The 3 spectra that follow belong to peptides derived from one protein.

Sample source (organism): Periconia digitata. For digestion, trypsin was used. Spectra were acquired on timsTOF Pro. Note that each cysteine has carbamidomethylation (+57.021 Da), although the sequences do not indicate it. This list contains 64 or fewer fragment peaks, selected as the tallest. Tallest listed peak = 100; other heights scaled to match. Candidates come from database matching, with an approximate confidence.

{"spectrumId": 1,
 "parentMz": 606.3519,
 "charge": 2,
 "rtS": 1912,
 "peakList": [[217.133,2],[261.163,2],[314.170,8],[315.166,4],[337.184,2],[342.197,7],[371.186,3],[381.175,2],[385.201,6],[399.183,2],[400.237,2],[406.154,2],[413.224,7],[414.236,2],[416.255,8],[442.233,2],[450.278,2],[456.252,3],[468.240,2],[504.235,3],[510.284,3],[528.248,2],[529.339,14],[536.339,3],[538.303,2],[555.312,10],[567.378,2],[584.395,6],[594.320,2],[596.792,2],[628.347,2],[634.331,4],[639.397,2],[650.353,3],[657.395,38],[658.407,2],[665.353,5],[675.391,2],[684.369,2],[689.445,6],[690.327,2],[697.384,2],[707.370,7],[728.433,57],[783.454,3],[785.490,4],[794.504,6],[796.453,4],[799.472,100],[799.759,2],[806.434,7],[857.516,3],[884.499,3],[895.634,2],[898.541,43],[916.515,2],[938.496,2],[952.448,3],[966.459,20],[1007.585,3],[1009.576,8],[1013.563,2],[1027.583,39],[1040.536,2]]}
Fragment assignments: 416.255 (y4+), 529.339 (y5+ +L), 657.395 (y6+ +Q), 728.433 (y7+ +A), 799.472 (y8+ +A), 400.237 (y8++), 898.541 (y9+ +V), 1027.583 (y10+ +E), 314.170 (b3+ +ALE), 555.312 (b6+ +VAA), 796.453 (b8+ +QL), 1009.576 (y10-H2O+), 665.353 (b7-H2O+), 342.197 (int. LEV)
Putative IDs:
1. ALEVAAQLAGLR, 99%

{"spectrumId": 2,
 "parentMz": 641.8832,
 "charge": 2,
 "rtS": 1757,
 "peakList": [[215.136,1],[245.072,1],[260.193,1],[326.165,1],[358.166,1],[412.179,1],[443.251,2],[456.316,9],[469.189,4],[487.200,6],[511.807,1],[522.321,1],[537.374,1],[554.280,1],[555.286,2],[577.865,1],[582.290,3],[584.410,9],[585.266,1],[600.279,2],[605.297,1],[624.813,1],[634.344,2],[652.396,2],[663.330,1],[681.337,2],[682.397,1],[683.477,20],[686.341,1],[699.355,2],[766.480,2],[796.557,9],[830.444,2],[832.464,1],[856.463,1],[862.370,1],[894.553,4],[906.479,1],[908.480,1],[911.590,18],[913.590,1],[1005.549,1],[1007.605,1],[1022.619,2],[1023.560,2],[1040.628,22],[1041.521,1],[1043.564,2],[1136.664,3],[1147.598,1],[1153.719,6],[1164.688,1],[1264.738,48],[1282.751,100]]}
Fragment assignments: 260.193 (y2+ +LK), 456.316 (y4+ +PV), 584.410 (y5+ +K), 683.477 (y6+ +V), 796.557 (y7+ +I), 911.590 (y8+ +D), 1040.628 (y9+ +E), 1153.719 (y10+ +L), 487.200 (b4+), 600.279 (b5+ +I), 699.355 (b6+ +V), 1023.560 (b9+ +KPV), 1136.664 (b10+ +L), 894.553 (y8-NH3+), 1022.619 (y9-H2O+), 511.807 (y9-H2O++), 469.189 (b4-H2O+), 681.337 (b6-H2O+), 906.479 (b8-H2O+), 1005.549 (b9-H2O+), 215.136 (a2+), 1282.751 (precursor+)
Putative IDs:
1. ELEDIVKPVLK, 99%

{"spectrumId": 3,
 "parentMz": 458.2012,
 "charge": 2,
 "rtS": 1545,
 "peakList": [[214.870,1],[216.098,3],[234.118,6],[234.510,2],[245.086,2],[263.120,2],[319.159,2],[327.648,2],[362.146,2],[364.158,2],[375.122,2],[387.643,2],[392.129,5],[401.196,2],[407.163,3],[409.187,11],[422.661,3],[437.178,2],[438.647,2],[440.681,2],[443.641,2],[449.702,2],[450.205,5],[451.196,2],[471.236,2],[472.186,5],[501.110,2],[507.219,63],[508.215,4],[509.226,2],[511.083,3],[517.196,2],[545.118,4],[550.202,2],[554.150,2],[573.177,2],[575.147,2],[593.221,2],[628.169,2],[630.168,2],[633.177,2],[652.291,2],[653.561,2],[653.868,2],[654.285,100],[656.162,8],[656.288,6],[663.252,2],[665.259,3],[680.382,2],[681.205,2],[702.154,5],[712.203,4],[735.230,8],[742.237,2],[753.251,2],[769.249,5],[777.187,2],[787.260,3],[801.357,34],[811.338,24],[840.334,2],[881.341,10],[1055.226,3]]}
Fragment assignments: 319.159 (y3+ +GDK), 450.205 (y4+ +M), 507.219 (y5+ +G), 654.285 (y6+ +F), 327.648 (y6++), 801.357 (y7+ +F), 409.187 (b3+ +NFF)
Putative IDs:
1. NFFGMGDK, 99%

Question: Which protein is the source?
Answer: Uncharacterized protein (PDIGIT_LOCUS9452, A0A9W4UIK0).

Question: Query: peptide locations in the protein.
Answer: ALEVAAQLAGLR (203-214), NFFGMGDK (594-601), ELEDIVKPVLK (758-768).

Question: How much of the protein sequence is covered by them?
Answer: Sequence coverage: 31/1049 residues, 3%.